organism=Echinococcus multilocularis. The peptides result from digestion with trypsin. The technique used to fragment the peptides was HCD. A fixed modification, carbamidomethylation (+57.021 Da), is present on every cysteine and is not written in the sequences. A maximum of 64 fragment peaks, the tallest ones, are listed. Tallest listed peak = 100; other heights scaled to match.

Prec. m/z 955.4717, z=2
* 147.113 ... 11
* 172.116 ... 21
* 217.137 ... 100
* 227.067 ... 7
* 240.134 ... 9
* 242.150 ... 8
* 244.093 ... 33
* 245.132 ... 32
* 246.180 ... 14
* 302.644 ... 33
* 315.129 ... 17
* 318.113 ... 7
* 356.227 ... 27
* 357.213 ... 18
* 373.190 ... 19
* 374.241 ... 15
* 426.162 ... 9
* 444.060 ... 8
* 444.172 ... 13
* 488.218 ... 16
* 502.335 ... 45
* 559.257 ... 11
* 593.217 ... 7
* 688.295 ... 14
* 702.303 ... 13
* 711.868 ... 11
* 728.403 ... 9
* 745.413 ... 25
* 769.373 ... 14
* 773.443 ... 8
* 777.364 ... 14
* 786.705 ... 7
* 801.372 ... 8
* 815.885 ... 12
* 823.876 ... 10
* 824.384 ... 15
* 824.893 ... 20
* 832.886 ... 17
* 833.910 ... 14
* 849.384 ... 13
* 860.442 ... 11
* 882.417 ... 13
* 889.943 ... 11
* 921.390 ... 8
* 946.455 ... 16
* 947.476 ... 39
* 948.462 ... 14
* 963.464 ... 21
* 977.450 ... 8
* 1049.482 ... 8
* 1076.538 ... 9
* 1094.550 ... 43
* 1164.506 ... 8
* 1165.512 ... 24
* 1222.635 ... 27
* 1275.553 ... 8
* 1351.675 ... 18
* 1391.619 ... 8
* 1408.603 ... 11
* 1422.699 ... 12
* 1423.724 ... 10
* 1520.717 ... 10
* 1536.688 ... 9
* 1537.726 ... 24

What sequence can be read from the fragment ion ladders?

The precursor ion (m/z 955.4717, charge 2+) has a neutral mass of 1908.929 Da.

Reading the y ions from the C-terminus, with water plus a proton (19.018) as the start:
y1 147.113: +128.095 = K
y2 246.180: +99.067 = V
y3 374.241: +128.061 = Q
y4 502.335: +128.094 = K
y6 745.413: +243.078 = a gap, perhaps D + Q, or E + N
y7 860.442: +115.029 = D
y8 947.476: +87.034 = S
y9 1094.550: +147.074 = F
y10 1222.635: +128.085 = K
y11 1351.675: +129.040 = E
y12 1422.699: +71.024 = A
y13 1537.726: +115.027 = D
Subtracting the last y ion from MH+: 372.21 = a gap, left open

b ladder, read from the N-terminal end, beginning with a proton (1.007):
b2 245.132: +244.125 = a gap, perhaps F + P, or L/I + M
b3 373.190: +128.058 = Q
b4 488.218: +115.028 = D
b5 559.257: +71.039 = A
b6 688.295: +129.038 = E
b8 963.464: +275.169 = a gap, perhaps F + K
b10 1165.512: +202.048 = a gap, perhaps D + S
b12 1408.603: +243.091 = a gap, perhaps D + Q, or E + N, or G + W
b13 1536.688: +128.085 = K
Gap from the last b ion to MH+ - H2O: 355.24 = a gap, left open

From these steps alone: {244.125}QDAEKFSD{243.091}KQVK.

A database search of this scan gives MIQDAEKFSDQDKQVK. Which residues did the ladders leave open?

244.125 Da is MI, whose residues add up to 244.125.
243.091 Da is QD, whose residues add up to 243.086.
The whole peptide comes to 1908.925 Da, against 1908.929 measured.

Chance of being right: 0.99
Explained peaks:
217.14	a2
502.34	y4
1094.55	y9
947.48	y8
244.09	int QD
245.13	b2
1222.64	y10
356.23	y3-H2O
745.41	y6
1537.73	y13
1165.51	b10
963.46	b8
824.89	y14-NH3 2+
373.19	b3
357.21	y3-NH3
1351.68	y11
832.89	b14 2+
315.13	int QDA
488.22	b4
946.46	precursor-H2O 2+
374.24	y3
824.38	b14-NH3 2+
246.18	y2
688.30	b6
769.37	y13 2+
444.17	int QDAE
882.42	b15 2+
1422.70	y12
1408.60	b12
889.94	y15 2+
147.11	y1
559.26	b5
711.87	y12 2+
860.44	y7
823.88	b14-H2O 2+
1520.72	y13-NH3
1536.69	b13
728.40	y6-NH3
1076.54	y9-H2O
242.15	int IQ
1275.55	b11-H2O